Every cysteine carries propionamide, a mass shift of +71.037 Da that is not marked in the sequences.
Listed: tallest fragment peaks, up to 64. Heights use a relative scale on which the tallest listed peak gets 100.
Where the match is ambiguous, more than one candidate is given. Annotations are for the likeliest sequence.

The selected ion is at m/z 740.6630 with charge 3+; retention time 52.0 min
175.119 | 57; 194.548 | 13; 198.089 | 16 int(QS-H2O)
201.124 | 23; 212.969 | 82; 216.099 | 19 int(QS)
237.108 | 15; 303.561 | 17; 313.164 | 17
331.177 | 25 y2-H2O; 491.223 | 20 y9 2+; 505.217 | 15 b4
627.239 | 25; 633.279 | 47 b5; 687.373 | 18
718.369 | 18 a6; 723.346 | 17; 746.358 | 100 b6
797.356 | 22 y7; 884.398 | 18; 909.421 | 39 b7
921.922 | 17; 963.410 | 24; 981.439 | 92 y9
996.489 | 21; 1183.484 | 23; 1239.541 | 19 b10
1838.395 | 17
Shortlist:
1. HYGFQLYQSDPSGNYGGW[Oxidation]K 0.35
Neutral mass: 2218.967 Da

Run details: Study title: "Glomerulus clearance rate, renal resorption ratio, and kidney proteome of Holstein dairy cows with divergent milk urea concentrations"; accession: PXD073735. This one is from Bos taurus. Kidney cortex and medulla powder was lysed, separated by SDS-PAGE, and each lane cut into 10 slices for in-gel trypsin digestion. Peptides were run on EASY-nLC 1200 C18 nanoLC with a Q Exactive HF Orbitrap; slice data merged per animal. Conditions of this sample: strain: German Holstein; material: kidney cortex and medulla; medium: total mixed ration, 15% crude protein. enzyme=trypsin. Mass spectrometer: Q Exactive HF.